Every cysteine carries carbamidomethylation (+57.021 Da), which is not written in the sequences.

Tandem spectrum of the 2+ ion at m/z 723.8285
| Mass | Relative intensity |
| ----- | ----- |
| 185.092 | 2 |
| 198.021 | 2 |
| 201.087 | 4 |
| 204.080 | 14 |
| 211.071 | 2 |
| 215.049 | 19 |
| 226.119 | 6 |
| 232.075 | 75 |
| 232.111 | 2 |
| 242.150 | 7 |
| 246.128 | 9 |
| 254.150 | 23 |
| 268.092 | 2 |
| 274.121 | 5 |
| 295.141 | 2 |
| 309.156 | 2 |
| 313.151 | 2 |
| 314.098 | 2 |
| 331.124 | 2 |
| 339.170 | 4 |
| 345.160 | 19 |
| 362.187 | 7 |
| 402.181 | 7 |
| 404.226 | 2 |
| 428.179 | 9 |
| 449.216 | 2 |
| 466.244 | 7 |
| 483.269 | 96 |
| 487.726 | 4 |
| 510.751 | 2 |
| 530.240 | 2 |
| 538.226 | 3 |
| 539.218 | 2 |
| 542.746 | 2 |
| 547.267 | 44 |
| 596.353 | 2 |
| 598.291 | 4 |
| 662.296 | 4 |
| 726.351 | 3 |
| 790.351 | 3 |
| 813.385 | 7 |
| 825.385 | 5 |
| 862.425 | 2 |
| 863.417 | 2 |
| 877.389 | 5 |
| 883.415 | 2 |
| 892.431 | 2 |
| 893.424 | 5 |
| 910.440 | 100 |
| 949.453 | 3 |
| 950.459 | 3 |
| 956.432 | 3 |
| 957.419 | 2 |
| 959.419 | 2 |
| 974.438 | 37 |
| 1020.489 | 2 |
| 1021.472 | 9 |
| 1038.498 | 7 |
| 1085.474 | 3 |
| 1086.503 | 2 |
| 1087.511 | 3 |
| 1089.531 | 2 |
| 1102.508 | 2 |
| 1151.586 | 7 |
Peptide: ACLQPSQDPQM[+15.9949]R - 0.99
Chemical formula: C57H95N19O21S2
Theoretical neutral mass: 1445.6391 Da
Share of listed intensity explained: 74%
Bonds covered: 7 of 11
Protein: Dynein axonemal assembly factor 5 (DNAAF5, Q86Y56)
Protein positions: 611-622
Measured neutral mass: 1445.642 Da
Order not fixed by the main ion series: A1-C2, P9-R12
Peak annotations: {"204.080": "a2", "232.075": "b2", "295.141": "internal QPS-H2O", "313.151": "internal QPS", "331.124": "internal SQD", "345.160": "b3", "402.181": "internal CLQ", "428.179": "internal PSQD", "483.269": "y4-CH4SO", "487.726": "y8^2", "530.240": "y4-NH3", "542.746": "y9-H2O^2", "547.267": "y4", "662.296": "y5", "726.351": "y6-CH4SO", "790.351": "y6", "813.385": "y7-CH4SO", "877.389": "y7", "910.440": "y8-CH4SO", "956.432": "y8-H2O", "957.419": "y8-NH3", "974.438": "y8", "1038.498": "y9-CH4SO", "1085.474": "y9-NH3", "1102.508": "y9", "1151.586": "y10-CH4SO"}

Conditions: The sample was sourced from Homo sapiens. Digestion enzyme: trypsin. The spectra come from Q Exactive, and fragmentation was by HCD.